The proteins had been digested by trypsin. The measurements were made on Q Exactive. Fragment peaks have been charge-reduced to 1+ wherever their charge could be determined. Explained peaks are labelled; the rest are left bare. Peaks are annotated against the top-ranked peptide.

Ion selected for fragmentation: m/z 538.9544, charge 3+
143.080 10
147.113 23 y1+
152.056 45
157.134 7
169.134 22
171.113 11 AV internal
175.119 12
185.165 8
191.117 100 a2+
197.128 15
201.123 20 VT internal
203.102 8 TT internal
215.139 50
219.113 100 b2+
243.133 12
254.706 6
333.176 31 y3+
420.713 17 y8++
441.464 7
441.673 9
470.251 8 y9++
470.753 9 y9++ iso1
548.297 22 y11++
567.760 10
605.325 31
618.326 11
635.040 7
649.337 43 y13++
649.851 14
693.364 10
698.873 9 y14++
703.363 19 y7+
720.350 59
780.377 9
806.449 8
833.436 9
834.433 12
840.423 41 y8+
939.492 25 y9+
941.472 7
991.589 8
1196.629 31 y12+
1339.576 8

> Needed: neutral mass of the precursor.
1613.841 Da = 3 × (m/z − 1.00728).

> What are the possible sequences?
{"FAVTTGVVHDAAIGEK": 0.99}

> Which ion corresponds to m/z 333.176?
m/z 333.176 is labelled y3+, which refers to the last 3 residues (GEK), charge 1+.

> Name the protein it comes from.
Tyrosine-protein phosphatase domain-containing protein (CELE_F35C11.2, Q20019), residues 357 to 372; the same sequence is also encoded elsewhere (other genes: 1).

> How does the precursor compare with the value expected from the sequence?
Theoretical m/z 538.9544; mass error 0.0 ppm.

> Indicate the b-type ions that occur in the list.
b2.